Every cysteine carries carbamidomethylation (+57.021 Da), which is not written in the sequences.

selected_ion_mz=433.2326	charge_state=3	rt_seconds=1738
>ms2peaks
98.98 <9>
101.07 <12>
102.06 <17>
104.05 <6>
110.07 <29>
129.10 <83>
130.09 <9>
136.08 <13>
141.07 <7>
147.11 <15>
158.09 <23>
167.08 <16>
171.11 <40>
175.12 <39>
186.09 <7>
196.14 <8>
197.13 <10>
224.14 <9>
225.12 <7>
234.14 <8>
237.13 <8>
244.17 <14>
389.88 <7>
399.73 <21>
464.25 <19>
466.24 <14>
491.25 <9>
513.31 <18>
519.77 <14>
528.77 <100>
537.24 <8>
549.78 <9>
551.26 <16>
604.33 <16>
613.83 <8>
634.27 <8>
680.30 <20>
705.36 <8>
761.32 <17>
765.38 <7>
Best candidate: [Acetyl]-AKEEERPQIR (prob. 70%); alternatively AK[Acetyl]EEERPQIR (prob. 15%)
Localization is not certain.
From protein: Unconventional myosin-Va (Myo5a, Q99104) | Species: Mus musculus
Peaks accounted for for the first candidate: 101.07 is imm Q; 102.06 is imm E; 158.09 is y1-NH3; 175.12 is y1; 224.14 is b2-H2O; 225.12 is b2-NH3; 399.73 is y6++; 464.25 is y7++; 513.31 is y4; 519.77 is y8-H2O++; 528.77 is y8++

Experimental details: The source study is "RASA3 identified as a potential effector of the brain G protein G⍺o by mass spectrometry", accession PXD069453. This one is from Mus musculus. Experimental condition: material: whole brain lysate immunoprecipitate; treatment: anti-Gαo IP, GDP; dose: 100 µM nucleotide; extract: gel plug in-gel tryptic digest. Enzyme used for proteolysis: trypsin. The mass spectrometer used for acquisition was Q Exactive Plus.